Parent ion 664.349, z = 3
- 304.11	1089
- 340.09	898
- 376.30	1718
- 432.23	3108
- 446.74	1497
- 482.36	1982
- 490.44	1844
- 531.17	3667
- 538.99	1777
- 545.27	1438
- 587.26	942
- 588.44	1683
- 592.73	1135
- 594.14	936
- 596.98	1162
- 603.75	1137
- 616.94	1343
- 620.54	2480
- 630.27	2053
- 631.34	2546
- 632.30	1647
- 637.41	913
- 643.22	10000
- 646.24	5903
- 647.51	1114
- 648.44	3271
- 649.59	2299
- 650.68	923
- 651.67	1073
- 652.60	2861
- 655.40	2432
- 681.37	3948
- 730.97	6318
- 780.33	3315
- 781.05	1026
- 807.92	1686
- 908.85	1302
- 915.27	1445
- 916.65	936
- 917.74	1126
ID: (tmt)-VVDSM(ox)DALDK(ac)VVQER, confident
Molecular formula: C81[13C]4H144N21[15N]O30S
Monoisotopic mass: 1990.0244 Da
Cleavages seen: 6 of 14
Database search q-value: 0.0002
Protein's organism: Homo sapiens
Order not shown by the fragments: V1-A7, D9-V11
Annotation:
304.11 → y2
432.23 → y3
531.17 → y4
915.27 → y7
482.36 → b7^2
538.99 → b8^2
730.97 → b11^2
780.33 → b12^2
908.85 → b14^2
587.26 → b9-H2O^2
630.27 → y5 or b4
681.37 → y11^2 or b10^2

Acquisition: The sample was sourced from Homo sapiens. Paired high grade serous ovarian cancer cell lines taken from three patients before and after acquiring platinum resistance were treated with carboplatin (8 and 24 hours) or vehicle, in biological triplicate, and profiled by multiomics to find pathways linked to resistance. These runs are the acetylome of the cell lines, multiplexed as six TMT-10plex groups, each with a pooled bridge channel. The sample: material: cells; health: high grade serous ovarian cancer; extract: acetyl-lysine peptide enrichment (acetylome); multiplexed conditions: cell line pairs (platinum-sensitive and resistant), carboplatin 8 h, 24 h or vehicle, plus bridge channel. Digestion was done with trypsin. Instrument = Orbitrap Fusion; fragmentation = CID. The fragment scans are low resolution (about ±0.5 m/z).